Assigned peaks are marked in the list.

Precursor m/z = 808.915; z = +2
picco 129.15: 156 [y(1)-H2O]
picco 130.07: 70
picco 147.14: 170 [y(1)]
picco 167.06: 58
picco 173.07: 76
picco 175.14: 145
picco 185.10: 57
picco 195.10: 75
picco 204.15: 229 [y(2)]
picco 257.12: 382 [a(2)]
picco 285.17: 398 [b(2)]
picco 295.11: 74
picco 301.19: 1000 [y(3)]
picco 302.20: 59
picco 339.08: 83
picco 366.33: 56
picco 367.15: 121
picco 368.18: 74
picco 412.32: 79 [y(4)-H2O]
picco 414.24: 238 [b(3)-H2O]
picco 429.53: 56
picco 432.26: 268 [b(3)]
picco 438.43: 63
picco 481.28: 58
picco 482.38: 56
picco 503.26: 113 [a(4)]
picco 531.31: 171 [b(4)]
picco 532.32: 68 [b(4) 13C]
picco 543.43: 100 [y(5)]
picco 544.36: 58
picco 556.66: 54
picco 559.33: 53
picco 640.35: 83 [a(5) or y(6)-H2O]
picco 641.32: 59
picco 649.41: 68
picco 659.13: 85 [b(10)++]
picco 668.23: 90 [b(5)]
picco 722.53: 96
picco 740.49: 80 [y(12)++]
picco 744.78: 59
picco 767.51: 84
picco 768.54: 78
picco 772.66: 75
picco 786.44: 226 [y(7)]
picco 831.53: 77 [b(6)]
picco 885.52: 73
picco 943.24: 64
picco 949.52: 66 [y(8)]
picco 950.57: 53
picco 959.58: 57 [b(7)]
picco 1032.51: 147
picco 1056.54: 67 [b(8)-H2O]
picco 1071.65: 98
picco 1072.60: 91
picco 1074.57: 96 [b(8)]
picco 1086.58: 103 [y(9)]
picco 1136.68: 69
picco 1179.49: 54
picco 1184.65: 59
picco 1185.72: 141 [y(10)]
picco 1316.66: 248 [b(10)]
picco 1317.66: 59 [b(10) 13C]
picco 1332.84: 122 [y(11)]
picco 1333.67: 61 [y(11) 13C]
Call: HFFVHYKDLEPGK [99%]
Formula: C78H109N19O19
From protein: Inorganic pyrophosphatase (ppa, I7FU54)
Order taken from the database: L9-E10

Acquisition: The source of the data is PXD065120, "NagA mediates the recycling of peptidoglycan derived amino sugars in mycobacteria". Taxon: Mycolicibacterium smegmatis. The sample: material: whole cells; medium: Middlebrook 7H9; time: mid-exponential phase (OD600 0.8); genotype: nagA deletion mutant. The digesting enzyme was trypsin. The measurements were made on Orbitrap Fusion. MS2 resolution: low (0.5 m/z tolerance).